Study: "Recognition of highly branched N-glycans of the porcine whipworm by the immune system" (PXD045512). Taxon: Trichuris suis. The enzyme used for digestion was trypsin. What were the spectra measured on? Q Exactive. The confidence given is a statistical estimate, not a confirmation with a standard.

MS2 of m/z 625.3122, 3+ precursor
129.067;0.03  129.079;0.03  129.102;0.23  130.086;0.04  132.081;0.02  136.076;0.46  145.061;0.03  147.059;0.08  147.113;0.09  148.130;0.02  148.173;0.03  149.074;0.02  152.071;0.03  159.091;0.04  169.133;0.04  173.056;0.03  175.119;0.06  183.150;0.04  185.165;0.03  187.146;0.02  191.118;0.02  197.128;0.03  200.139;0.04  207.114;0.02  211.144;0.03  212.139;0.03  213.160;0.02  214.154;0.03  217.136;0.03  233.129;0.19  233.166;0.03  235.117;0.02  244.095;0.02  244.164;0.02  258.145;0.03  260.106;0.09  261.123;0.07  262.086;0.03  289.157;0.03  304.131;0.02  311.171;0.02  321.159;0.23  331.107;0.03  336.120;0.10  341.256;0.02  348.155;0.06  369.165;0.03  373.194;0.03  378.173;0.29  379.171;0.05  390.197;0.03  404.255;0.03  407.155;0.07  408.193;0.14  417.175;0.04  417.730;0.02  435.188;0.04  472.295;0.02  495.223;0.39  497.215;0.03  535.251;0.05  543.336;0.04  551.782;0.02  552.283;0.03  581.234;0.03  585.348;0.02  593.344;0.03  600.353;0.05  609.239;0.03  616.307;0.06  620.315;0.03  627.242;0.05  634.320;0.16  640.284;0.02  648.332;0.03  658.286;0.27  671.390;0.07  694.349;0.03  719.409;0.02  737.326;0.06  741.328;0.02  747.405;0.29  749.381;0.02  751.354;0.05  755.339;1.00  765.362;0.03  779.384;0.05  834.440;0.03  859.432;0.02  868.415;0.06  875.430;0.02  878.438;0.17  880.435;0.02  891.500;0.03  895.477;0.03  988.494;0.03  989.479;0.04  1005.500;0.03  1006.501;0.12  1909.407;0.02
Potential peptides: {"DGYAKVLMQLPYSSC(+71.04)K": "90%"}
Modified residues: propionamide on C15 | Formula: C83H132N20O25S2 | Matched intensity: 75% | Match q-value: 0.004 | Order not fixed by the main ion series: D1-G2
Peak annotations: 129.102 (y1-H2O), 130.086 (y1-NH3), 136.076 (imm. Y), 145.061 (a2), 147.113 (y1), 173.056 (b2), 183.150 (LP-CO internal), 185.165 (VL-CO internal), 200.139 (AK internal), 211.144 (LP internal), 213.160 (VL internal), 233.129 (PY-CO internal), 260.106 (MQ internal), 261.123 (PY internal), 262.086 (SC(+71.04) internal), 304.131 (y2-NH3), 321.159 (y2), 336.120 (b3), 341.256 (KVL internal), 348.155 (PYS internal), 369.165 (y6-H2O(2+)), 373.194 (LMQ internal), 378.173 (y6(2+)), 407.155 (b4), 408.193 (y3), 435.188 (PYSS internal), 472.295 (KVLM internal), 495.223 (y4), 535.251 (b5), 551.782 (b10-NH3(2+)), 552.283 (b10-NH3(2+) M+1), 616.307 (b6-H2O), 634.320 (b6), 658.286 (y5), 719.409 (a7), 737.326 (y6-H2O), 747.405 (b7), 755.339 (y6), 868.415 (y7), 878.438 (b8), 988.494 (b9-H2O), 989.479 (b9-NH3), 1006.501 (b9)